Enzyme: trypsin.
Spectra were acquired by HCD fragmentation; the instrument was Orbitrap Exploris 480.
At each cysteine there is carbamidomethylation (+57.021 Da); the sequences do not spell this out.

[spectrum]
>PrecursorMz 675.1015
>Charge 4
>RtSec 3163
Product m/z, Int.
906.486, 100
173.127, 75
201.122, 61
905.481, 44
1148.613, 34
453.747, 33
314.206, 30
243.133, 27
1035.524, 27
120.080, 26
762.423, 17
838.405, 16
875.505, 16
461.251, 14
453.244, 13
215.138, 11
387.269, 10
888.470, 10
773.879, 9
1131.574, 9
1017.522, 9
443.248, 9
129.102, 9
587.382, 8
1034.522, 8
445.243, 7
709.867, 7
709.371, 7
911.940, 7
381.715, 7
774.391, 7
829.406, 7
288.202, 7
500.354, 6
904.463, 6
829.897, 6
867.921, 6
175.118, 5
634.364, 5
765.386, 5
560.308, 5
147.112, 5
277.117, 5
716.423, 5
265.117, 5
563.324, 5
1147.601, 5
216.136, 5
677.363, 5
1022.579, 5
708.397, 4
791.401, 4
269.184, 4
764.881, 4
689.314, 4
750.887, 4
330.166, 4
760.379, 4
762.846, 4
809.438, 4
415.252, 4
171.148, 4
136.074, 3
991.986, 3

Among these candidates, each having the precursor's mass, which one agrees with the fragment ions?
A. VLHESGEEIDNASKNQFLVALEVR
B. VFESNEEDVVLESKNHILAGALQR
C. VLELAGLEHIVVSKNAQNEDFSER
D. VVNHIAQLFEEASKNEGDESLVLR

Candidate D. How many b and y ions match? 1 for A, 1 for B, 1 for C and 19 for D.

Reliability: high
Annotation: 120.080 = imm. F; 171.148 = a2+; 175.118 = y1+; 288.202 = y2+; 330.166 = int. ESL; 381.715 = b7++; 387.269 = y3+; 500.354 = y4+; 563.324 = b5+; 587.382 = y5+; 634.364 = b6+; 709.371 = y13++; 709.867 = y13++ M+1; 716.423 = y6+; 762.423 = b7+; 764.881 = y14-H2O++; 765.386 = y14-H2O++ M+1; 773.879 = y14++; 829.406 = y15-H2O++; 829.897 = y15-NH3++; 838.405 = y15++; 875.505 = b8+; 888.470 = y8+; 911.940 = y16++; 1017.522 = y9+; 1022.579 = b9+; 1131.574 = y10+